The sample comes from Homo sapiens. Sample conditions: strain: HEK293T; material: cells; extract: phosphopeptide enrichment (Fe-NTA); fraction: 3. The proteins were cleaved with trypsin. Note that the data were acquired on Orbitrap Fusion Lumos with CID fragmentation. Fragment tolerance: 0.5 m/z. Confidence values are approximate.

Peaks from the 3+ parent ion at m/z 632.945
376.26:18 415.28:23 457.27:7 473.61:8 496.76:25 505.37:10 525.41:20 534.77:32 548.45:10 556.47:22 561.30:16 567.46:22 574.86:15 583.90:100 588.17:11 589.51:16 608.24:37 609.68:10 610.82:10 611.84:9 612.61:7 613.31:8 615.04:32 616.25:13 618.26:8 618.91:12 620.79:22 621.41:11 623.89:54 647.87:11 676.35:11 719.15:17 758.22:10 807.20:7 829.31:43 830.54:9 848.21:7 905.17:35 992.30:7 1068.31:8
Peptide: (tmt)-GGLVSDAYGEDDFS(ph)R, secure
Monoisotopic mass: 1895.8141 Da | Intensity explained: 37% | Bonds covered: 7 of 14 | Protein: SAP30-binding protein (SAP30BP, Q9UHR5) | Observed mass: 1895.813 Da | Order not fixed by the main ion series: G1-L3, S5-D6, D11-R15
Matched peaks: b7 = 829.31 | y7 = 905.17 | y8++ = 534.77 | b8++ = 496.76 | b7++ = 415.28 | b4 = 556.47 | b9++ = 525.41 | y5 = 719.15 | y9-H2O++ = 561.30 | b6 = 758.22 | y8 = 1068.31 | b8 = 992.30 | y6 = 848.21 | y7-H3PO4 = 807.20 | b3 = 457.27